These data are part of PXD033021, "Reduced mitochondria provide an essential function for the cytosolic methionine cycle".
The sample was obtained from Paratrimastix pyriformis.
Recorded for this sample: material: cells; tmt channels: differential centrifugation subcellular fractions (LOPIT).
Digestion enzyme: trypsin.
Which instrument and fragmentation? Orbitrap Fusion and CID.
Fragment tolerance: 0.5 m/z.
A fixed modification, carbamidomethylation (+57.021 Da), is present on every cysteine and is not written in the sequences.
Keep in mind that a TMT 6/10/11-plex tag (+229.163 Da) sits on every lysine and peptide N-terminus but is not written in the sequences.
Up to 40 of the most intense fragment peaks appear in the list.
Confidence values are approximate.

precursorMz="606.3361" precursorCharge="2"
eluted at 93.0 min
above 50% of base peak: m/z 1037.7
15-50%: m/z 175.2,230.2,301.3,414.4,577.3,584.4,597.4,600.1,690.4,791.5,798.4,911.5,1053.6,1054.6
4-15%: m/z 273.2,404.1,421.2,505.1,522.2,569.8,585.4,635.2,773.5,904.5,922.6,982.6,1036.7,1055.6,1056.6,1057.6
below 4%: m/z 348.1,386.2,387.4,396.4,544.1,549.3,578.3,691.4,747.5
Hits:
  ALYITMDR (confident, 99%)
PTMs: only the fixed ones
Formula: C51[13C]4H91N12[15N]O15S
Monoisotopic mass: 1210.6583 Da
Precursor error: -0.5 ppm
Share of listed intensity explained: 66%
Cleavages seen: 7 of 7
Source protein: Emopamil-binding protein (PAPYR_9597, A0ABQ8UDK0)
Protein positions: 64-71
Specificity: one end was not made by the enzyme
Order taken from the database: none
Ions assigned: 175.2 -> y1 | 273.2 -> a1 | 301.3 -> b1 | 386.2 -> a2 | 396.4 -> b2-H2O | 404.1 -> y3-NH3 | 414.4 -> b2 | 421.2 -> y3 | 522.2 -> y4 | 549.3 -> a3 | 577.3 -> b3 | 578.3 -> b3 M+1 | 597.4 -> prec-H2O 2+ | 635.2 -> y5 | 690.4 -> b4 | 691.4 -> b4 M+1 | 773.5 -> b5-H2O | 791.5 -> b5 | 798.4 -> y6 | 904.5 -> b6-H2O | 911.5 -> y7 | 922.6 -> b6 | 1037.7 -> b7